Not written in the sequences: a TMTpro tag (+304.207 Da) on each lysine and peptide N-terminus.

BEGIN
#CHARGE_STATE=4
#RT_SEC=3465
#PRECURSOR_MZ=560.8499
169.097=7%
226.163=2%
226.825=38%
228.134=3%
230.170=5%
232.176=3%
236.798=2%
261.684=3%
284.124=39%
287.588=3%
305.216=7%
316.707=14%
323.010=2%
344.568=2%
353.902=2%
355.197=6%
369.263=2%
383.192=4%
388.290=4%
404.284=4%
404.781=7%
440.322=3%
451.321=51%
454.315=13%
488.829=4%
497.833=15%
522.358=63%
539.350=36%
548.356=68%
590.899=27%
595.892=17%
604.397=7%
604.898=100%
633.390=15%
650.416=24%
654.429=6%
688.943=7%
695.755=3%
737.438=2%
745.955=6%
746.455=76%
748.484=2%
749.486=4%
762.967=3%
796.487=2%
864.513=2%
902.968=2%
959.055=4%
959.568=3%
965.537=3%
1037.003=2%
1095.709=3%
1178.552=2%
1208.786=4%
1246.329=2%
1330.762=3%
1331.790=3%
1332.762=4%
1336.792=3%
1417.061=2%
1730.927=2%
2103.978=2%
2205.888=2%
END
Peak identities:
y1: 451.321
y1++: 226.163
y2: 522.358
y2++: 261.684
y3: 650.416
y4: 749.486
y5: 864.513
b1++: 369.263
b2++: 404.781
b3++: 454.315
b4++: 497.833
b5: 1095.709
b5++: 548.356
b6: 1208.786
b6++: 604.898
b8++: 688.943
b9++: 746.455
y3-NH3: 633.390
b4-H2O++: 488.829
b5-H2O++: 539.350
b6-H2O++: 595.892
PA internal: 169.097
VQ internal: 228.134
PAD internal: 284.124
PADV internal: 383.192
intact tag: 305.216
Ranking:
1. KAVSTLPADVQAK (prob. 99%)
Modified residues: only the fixed ones
Calculated monoisotopic mass: 2239.3722 Da
Precursor error: -0.7 ppm
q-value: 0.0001
Observed mass: 2239.370 Da
Order not shown by the fragments: P7-A8

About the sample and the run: Digestion enzyme: trypsin. The instrument in this experiment was Orbitrap Fusion Lumos.